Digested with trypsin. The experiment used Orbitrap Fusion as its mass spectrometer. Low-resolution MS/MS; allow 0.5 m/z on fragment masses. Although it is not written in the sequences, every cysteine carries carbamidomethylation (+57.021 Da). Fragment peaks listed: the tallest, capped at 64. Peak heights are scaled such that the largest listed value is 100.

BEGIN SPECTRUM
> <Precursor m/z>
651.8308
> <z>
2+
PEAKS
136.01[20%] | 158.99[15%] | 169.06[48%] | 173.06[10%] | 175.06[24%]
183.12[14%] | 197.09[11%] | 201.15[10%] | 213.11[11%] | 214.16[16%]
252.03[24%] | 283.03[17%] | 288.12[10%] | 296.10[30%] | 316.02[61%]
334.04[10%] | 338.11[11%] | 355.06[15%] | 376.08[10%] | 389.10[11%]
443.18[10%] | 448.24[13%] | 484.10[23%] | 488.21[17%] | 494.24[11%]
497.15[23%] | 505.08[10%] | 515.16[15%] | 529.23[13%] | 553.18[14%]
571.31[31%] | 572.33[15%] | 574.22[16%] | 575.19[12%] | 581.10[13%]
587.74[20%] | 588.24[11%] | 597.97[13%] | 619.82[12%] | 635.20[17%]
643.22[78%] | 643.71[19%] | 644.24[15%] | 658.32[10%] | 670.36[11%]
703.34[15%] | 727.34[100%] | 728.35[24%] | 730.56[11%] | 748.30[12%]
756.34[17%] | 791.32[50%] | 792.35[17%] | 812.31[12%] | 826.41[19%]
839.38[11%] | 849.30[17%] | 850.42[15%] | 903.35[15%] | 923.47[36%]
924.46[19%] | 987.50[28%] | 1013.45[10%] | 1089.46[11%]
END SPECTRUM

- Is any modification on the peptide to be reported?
  Affirmative: cyclisation to pyroglutamate on the N-terminus, oxidation on M3 and oxidation on M8.

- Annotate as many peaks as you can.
  y1+ +R at 175.06, y2+ +L at 288.12, y3+ +T at 389.10, y4+ +V at 488.21, y5+ +M[Oxidation] at 635.20, y7+ +GV at 791.32, y9+ +PV at 987.50, b2+ +[Gln->pyro-Glu]-QG at 169.06, b3+ +M[Oxidation] at 316.02, a5+ at 484.10, y9++ or b5-H2O+ at 494.24, prec-H2O++ at 643.22, y7+ M+1 at 792.35

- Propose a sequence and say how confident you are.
  [Gln->pyro-Glu]-QGM[Oxidation]PVGVM[Oxidation]VTLR, high

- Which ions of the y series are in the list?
  y1, y2, y3, y4, y5, y7 and y9.

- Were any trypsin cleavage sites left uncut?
  None present.

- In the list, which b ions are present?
  b2 and b3.